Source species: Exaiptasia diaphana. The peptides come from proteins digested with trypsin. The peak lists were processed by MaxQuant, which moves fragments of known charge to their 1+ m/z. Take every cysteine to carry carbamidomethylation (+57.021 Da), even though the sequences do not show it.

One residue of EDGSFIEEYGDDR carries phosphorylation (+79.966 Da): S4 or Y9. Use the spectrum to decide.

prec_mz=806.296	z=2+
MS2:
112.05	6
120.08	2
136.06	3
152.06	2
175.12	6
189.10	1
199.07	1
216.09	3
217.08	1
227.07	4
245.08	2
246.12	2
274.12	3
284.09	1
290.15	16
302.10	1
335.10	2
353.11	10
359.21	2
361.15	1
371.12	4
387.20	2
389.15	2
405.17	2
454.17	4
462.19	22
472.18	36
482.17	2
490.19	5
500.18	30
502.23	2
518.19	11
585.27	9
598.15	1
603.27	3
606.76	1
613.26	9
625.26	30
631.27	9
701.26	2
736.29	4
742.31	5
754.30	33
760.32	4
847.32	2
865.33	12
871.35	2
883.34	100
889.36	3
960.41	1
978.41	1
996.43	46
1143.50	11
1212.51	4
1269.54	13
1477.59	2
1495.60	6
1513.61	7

ion(s): y6 at 754.30, y7 at 883.34 and y8 at 996.43 | fits: S4 | does not fit: Y9. The location is S4: EDGS(+79.97)FIEEYGDDR.

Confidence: almost certain
Peak identities: 120.08 -> Imm-F, 175.12 -> y1, 217.08 -> a2, 227.07 -> b2-H2O, 245.08 -> b2, 284.09 -> b3-H2O, 290.15 -> y2, 302.10 -> b3, 371.12 -> b4-H3PO4, 405.17 -> y3, 462.19 -> y4, 518.19 -> b5-H3PO4, 598.15 -> b5-H2O, 606.76 -> y10-H3PO4²⁺, 625.26 -> y5, 631.27 -> b6-H3PO4, 736.29 -> y6-H2O, 754.30 -> y6, 760.32 -> b7-H3PO4, 865.33 -> y7-H2O, 883.34 -> y7, 889.36 -> b8-H3PO4, 978.41 -> y8-H2O, 996.43 -> y8, 1143.50 -> y9, 1212.51 -> y10-H3PO4, 1269.54 -> y11-H3PO4